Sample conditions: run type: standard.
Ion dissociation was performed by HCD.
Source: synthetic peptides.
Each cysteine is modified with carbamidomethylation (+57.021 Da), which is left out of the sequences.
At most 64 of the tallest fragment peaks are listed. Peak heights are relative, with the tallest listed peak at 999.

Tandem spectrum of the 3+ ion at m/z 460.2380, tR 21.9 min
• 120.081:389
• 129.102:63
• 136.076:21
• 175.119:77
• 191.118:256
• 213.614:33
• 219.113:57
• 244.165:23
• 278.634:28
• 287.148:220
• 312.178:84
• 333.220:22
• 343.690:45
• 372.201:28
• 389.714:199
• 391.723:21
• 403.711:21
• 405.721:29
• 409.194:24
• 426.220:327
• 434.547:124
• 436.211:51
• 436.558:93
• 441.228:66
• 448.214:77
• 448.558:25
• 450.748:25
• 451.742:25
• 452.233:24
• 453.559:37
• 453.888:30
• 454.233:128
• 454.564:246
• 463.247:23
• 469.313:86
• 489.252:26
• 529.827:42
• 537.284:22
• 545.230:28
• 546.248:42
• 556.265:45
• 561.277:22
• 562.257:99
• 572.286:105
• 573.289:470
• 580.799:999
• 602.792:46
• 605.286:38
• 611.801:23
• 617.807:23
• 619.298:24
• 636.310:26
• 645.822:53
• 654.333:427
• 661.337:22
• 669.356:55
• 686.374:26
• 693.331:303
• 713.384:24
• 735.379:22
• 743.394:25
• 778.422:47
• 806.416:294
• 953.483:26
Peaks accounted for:
* 175.12 = y1 +R
* 312.18 = y2 +H
* 426.22 = y3 +N
* 213.61 = y3 2+
* 573.29 = y4 +F
* 287.15 = y4 2+
* 686.37 = y5 +L
* 343.69 = y5 2+
* 743.39 = y6 +G
* 372.20 = y6 2+
* 537.28 = y9 2+ +RSS
* 580.80 = y10 2+ +S
* 654.33 = y11 2+ +F
* 436.56 = y11 3+
* 219.11 = b2 +AF
* 636.31 = b6
* 693.33 = b7 +G
* 806.42 = b8 +L
* 403.71 = b8 2+
* 953.48 = b9 +F
* 602.79 = b11 2+ +NH
* 409.19 = y3-NH3
* 556.27 = y4-NH3
* 278.63 = y4-NH3 2+
* 572.29 = y10-NH3 2+
* 645.82 = y11-NH3 2+
* 191.12 = a2
* 778.42 = a8
* 454.23 = precursor-H2O 3+
* 454.56 = precursor-NH3 3+
* 120.08 = imm. F
Peptide call: AFSRSSGLFNHR (0.99)
Chemical formula: C60H91N21O17 | Error: +1.4 ppm | Matched intensity: 77% | Observed mass: 1377.692 Da | Order not shown by the fragments: R4-S6